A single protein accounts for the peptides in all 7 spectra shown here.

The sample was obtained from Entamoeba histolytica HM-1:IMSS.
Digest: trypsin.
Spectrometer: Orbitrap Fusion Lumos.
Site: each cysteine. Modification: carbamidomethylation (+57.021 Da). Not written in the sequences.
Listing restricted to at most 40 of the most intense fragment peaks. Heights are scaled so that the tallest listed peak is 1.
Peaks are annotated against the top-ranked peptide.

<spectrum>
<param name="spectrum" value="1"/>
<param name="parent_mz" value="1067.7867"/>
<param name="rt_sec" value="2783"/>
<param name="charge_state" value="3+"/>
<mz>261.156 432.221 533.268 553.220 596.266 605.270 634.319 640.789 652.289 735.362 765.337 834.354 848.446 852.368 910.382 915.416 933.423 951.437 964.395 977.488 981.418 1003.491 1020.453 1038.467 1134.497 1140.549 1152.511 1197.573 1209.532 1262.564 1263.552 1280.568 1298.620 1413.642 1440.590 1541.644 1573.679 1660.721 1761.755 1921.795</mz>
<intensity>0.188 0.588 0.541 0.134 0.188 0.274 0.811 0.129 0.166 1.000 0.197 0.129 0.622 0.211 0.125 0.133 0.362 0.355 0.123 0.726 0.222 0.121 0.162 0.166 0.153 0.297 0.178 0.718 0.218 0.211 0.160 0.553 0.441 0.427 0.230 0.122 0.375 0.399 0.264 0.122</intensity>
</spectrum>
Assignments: 261.156 is y2 +NK | 432.221 is y4 +GN | 533.268 is y5 +T | 634.319 is y6 +T | 735.362 is y7 +T | 848.446 is y8 +L | 977.488 is y9 +E | 1140.549 is y10 +Y | 1197.573 is y11 +G | 1298.620 is y12 +T | 1413.642 is y13 +D | 1573.679 is y14 +C | 1660.721 is y15 +S | 1761.755 is y16 +T | 1921.795 is y17 +C | 765.337 is b7 | 852.368 is b8 +S | 951.437 is b9 +V | 1038.467 is b10 +S | 1152.511 is b11 +N | 1209.532 is b12 +G | 605.270 is b12^2+ | 1280.568 is b13 +A | 640.789 is b13^2+ | 1440.590 is b14 +C | 1541.644 is b15 +T | 834.354 is b8-H2O | 933.423 is b9-H2O | 1020.453 is b10-H2O | 1134.497 is b11-H2O | 596.266 is b12-H2O^2+ | 1262.564 is b13-H2O | 1263.552 is b13-NH3 | 553.220 is internal PHCAS | 652.289 is internal PHCASV
Putative peptide: EAVPHCASVSNGACTSCDTGYELTTTGNNK
Chance of being right: 99%

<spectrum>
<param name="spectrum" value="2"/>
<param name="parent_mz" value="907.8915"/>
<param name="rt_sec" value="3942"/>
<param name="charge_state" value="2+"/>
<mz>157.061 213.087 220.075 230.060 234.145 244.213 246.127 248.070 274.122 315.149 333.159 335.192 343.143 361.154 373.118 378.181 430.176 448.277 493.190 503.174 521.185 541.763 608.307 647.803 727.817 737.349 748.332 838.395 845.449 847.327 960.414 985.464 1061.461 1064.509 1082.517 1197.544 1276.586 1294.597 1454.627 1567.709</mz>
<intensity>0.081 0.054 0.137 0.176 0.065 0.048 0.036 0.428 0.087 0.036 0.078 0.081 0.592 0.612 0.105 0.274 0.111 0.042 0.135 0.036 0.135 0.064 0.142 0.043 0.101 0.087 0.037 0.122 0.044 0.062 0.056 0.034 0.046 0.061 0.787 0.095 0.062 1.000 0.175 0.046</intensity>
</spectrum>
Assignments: 234.145 is y2 +SK | 335.192 is y3 +T | 448.277 is y4 +L | 608.307 is y5 +C | 737.349 is y6 +E | 838.395 is y7 +T | 985.464 is y8 +F | 1082.517 is y9 +P | 541.763 is y9^2+ | 1197.544 is y10 +D | 1294.597 is y11 +P | 647.803 is y11^2+ | 1454.627 is y12 +C | 727.817 is y12^2+ | 1567.709 is y13 +L | 248.070 is b2 +CS | 361.154 is b3 +L | 521.185 is b4 +C | 1064.509 is y9-H2O | 1276.586 is y11-H2O | 230.060 is b2-H2O | 343.143 is b3-H2O | 503.174 is b4-H2O | 220.075 is a2 | 333.159 is a3 | 493.190 is a4 | 213.087 is internal PD | 246.127 is internal LC-CO | 274.122 is internal LC | 373.118 is internal CPD | 748.332 is internal PFTECL
Putative peptide: CSLCPDPFTECLTSK
Chance of being right: 99%

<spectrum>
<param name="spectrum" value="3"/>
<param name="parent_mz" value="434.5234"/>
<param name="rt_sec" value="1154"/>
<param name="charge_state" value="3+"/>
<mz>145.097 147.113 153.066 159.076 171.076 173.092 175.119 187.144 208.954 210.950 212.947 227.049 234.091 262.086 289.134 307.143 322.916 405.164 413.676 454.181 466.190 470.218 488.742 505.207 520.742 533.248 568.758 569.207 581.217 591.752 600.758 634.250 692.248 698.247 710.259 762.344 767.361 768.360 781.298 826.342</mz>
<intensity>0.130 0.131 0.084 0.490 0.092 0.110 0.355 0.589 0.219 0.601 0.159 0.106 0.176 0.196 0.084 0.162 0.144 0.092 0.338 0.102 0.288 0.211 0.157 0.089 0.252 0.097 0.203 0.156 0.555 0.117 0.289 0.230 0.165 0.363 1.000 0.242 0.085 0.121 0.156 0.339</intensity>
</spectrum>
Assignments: 147.113 is y1 +K | 307.143 is y2 +C | 454.181 is y3 +M[Oxidation] | 569.207 is y4 +D | 698.247 is y5 +E | 826.342 is y6 +K | 413.676 is y6^2+ | 470.218 is y7^2+ +L | 520.742 is y8^2+ +T | 600.758 is y9^2+ +C | 262.086 is b2 +TC | 289.134 is y2-H2O | 505.207 is y4-CH4SO | 634.250 is y5-CH4SO | 762.344 is y6-CH4SO | 405.164 is y6-NH3^2+ | 488.742 is y8-CH4SO^2+ | 568.758 is y9-CH4SO^2+ | 591.752 is y9-H2O^2+ | 234.091 is a2
Putative peptide: TCTLKEDM[Oxidation]CK
Chance of being right: 99%

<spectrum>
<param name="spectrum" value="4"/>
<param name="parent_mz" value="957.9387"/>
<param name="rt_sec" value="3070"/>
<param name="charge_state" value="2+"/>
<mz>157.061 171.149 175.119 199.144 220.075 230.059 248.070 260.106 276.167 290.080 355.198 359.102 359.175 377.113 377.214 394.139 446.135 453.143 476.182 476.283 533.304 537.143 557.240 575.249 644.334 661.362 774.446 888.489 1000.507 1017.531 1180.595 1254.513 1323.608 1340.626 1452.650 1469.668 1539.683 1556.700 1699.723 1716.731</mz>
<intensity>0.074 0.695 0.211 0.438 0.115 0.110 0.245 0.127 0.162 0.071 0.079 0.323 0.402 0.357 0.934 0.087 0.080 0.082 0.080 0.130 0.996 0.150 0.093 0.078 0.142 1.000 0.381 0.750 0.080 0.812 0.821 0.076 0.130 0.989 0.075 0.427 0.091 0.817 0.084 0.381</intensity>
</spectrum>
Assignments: 175.119 is y1 +R | 276.167 is y2 +T | 377.214 is y3 +T | 476.283 is y4 +V | 533.304 is y5 +G | 661.362 is y6 +Q | 774.446 is y7 +I | 888.489 is y8 +N | 1017.531 is y9 +E | 1180.595 is y10 +Y | 1340.626 is y11 +C | 1469.668 is y12 +E | 1556.700 is y13 +S | 1716.731 is y14 +C | 199.144 is b2 +VV | 359.175 is b3 +C | 575.249 is b5 +SE | 1254.513 is b10 | 644.334 is y6-NH3 | 1000.507 is y9-NH3 | 1323.608 is y11-NH3 | 1452.650 is y12-NH3 | 1539.683 is y13-NH3 | 557.240 is b5-H2O | 171.149 is a2 | 220.075 is internal CS-CO | 230.059 is internal CS-H2O | 248.070 is internal CS | 260.106 is internal VC | 290.080 is internal EC | 359.102 is internal CSE-H2O | 377.113 is internal CSE | 453.143 is internal ECY | 476.182 is internal VCSE | 537.143 is internal CSEC
Putative peptide: VVCSECYENIQGVTTR
Chance of being right: 99%

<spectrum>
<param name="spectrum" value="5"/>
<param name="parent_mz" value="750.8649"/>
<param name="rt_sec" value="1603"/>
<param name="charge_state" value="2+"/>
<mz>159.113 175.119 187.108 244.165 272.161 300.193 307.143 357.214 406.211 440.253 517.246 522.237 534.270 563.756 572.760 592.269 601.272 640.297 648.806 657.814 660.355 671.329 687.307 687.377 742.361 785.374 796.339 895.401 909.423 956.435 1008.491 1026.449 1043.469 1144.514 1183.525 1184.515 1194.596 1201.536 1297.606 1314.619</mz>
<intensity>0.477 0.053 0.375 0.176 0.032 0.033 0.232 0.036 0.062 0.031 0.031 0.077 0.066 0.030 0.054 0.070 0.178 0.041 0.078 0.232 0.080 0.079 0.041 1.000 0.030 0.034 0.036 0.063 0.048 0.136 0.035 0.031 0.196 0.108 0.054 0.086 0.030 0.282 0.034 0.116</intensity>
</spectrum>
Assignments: 307.143 is y2 +CK | 406.211 is y3 +V | 534.270 is y4 +Q | 671.329 is y5 +H | 785.374 is y6 +N | 956.435 is y8 +GN | 1043.469 is y9 +S | 522.237 is y9^2+ | 1144.514 is y10 +T | 572.760 is y10^2+ | 1201.536 is y11 +G | 601.272 is y11^2+ | 1314.619 is y12 +L | 657.814 is y12^2+ | 187.108 is b2 +SV | 300.193 is b3 +L | 357.214 is b4 +G | 1194.596 is b12 | 517.246 is y4-NH3 | 1026.449 is y9-NH3 | 563.756 is y10-H2O^2+ | 1183.525 is y11-H2O | 1184.515 is y11-NH3 | 592.269 is y11-H2O^2+ | 1297.606 is y12-NH3 | 648.806 is y12-H2O^2+ | 440.253 is b5-H2O | 159.113 is a2 | 272.161 is internal LGT
Putative peptide: SVLGTSGNNHQVCK
Chance of being right: 99%

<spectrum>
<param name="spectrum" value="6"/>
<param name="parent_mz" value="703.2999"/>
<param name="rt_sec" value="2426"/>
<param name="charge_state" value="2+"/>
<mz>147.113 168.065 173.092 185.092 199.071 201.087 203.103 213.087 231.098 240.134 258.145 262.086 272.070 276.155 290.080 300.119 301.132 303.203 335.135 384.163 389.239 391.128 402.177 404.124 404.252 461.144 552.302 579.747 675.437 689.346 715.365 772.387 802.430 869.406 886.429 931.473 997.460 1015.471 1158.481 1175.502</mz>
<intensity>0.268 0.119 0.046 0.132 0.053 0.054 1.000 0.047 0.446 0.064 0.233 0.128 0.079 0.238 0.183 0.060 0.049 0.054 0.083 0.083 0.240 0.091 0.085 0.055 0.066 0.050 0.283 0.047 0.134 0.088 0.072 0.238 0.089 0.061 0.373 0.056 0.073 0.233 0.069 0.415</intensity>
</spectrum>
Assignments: 147.113 is y1 +K | 276.155 is y2 +E | 389.239 is y3 +L | 552.302 is y4 +Y | 715.365 is y5 +Y | 772.387 is y6 +G | 886.429 is y7 +N | 1015.471 is y8 +E | 1175.502 is y9 +C | 231.098 is b2 +TE | 391.128 is b3 +C | 258.145 is y2-H2O | 869.406 is y7-NH3 | 997.460 is y8-H2O | 1158.481 is y9-NH3 | 579.747 is y9-NH3^2+ | 213.087 is b2-H2O | 203.103 is a2 | 262.086 is internal EC-CO | 272.070 is internal EC-H2O | 290.080 is internal EC | 335.135 is internal NGY | 404.124 is internal CEN | 461.144 is internal CENG
Putative peptide: TECENGYYLEK
Chance of being right: 99%

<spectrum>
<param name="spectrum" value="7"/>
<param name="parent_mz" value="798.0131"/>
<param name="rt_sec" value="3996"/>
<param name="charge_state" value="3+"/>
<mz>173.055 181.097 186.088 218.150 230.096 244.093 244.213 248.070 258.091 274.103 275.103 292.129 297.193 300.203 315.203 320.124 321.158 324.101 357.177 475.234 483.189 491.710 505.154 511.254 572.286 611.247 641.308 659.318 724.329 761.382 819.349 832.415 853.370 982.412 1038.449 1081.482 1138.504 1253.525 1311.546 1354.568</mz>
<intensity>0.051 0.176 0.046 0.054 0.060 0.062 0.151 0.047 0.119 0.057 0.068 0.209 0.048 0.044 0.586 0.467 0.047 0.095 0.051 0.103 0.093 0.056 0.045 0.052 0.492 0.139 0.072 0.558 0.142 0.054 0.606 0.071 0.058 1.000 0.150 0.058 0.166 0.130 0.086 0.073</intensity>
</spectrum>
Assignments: 218.150 is y2 +AK | 315.203 is y3 +P | 475.234 is y4 +C | 572.286 is y5 +P | 659.318 is y6 +S | 819.349 is y7 +C | 982.412 is y8 +Y | 491.710 is y8^2+ | 1081.482 is y9 +V | 1138.504 is y10 +G | 1253.525 is y11 +D | 1354.568 is y12 +T | 173.055 is b2 +DG | 320.124 is b3 +F | 483.189 is b4 +Y | 611.247 is b5 +Q | 724.329 is b6 +I | 853.370 is b7 +E | 1038.449 is b9 +NA | 1311.546 is b12 +TDG | 297.193 is y3-H2O | 641.308 is y6-H2O | 321.158 is y6-H2O^2+ | 292.129 is a3 | 186.088 is internal NA | 230.096 is internal PC-CO | 244.093 is internal EN | 248.070 is internal CS | 258.091 is internal PC | 274.103 is internal TDG | 324.101 is internal YC | 357.177 is internal IEN | 505.154 is internal CSPC
Putative peptide: DGFYQIENATDGVYCSPCPAK
Chance of being right: 99%

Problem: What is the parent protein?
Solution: EGF-like domain-containing protein (EHI_006980, A0A8U0WPN4).

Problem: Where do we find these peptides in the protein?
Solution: EAVPHCASVSNGACTSCDTGYELTTTGNNK (28-57), TCTLKEDMCK (58-67), TECENGYYLEK (328-338), CSLCPDPFTECLTSK (345-359), SVLGTSGNNHQVCK (416-429), VVCSECYENIQGVTTR (573-588), DGFYQIENATDGVYCSPCPAK (710-730).

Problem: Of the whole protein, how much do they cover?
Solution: That is 117 of 1101 residues, so 11%.